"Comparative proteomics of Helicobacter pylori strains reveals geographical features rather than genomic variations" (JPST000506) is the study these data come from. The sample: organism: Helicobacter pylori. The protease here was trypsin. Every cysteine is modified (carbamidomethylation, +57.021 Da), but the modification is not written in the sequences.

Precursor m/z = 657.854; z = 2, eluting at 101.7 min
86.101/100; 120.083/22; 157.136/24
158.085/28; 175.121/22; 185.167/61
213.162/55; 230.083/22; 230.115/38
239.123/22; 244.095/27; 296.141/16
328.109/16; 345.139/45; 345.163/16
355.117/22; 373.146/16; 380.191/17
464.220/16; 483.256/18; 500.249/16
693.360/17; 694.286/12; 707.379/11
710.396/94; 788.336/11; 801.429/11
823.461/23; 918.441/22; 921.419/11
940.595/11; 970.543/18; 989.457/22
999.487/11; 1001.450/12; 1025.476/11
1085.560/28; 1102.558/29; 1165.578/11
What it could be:
1. TQDFIPIHTSR (90%)
Modified residues: none
Formula: C58H91N17O18
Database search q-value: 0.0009
Measured neutral mass: 1313.693 Da
Peak labels: imm(F) (120.083) | y1 (175.121) | b2 (230.115) | b3-17 (328.109) | b3 (345.139) | y4 (500.249) | y6-17 (693.360) | y6 (710.396) | y8 (970.543) | y9 (1085.560)